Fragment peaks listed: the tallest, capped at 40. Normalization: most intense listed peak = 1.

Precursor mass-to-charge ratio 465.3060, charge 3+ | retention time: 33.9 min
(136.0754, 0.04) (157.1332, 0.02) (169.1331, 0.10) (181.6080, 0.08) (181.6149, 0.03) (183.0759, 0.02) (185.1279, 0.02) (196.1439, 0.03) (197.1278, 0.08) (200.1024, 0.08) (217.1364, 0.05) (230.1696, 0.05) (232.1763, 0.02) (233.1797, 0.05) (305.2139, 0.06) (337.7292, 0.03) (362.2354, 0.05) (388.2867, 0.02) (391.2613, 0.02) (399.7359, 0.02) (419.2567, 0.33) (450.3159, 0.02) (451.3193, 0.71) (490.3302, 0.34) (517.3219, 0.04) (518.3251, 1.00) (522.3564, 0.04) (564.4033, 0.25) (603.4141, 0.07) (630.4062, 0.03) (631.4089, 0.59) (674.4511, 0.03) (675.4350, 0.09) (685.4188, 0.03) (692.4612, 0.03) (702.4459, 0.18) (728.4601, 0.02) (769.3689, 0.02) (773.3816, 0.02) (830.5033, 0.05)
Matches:
- [TMTpro]-GGVLAQIK[TMTpro] 99%
Mods: a TMTpro tag on the N-terminus and a TMTpro tag on K8; Monoisotopic mass: 1392.8950 Da; Error: +0.9 ppm; Matched intensity: 82%; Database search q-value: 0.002; Order not fixed by the main ion series: none
Interpreted peaks: 518.3251 (b3+); 451.3193 (y1+); 631.4089 (b4+); 490.3302 (a3+); 419.2567 (b2+); 564.4033 (y2+); 702.4459 (b5+); 675.4350 (y3-NH3+); 200.1024 (int. AQ); 603.4141 (a4+); 305.2139 (cleaved tag); 830.5033 (b6+); 362.2354 (b1+); 692.4612 (y3+); 674.4511 (y3-H2O+); 391.2613 (a2+); 185.1279 (int. LA); 157.1332 (int. LA-CO)

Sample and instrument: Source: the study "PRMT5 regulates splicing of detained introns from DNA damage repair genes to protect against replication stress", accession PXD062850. Taxonomy: Homo sapiens. The sample: material: Merkel cell carcinoma cells. Proteolysis was carried out with trypsin. Acquisition details: instrument Orbitrap Eclipse, fragmentation HCD.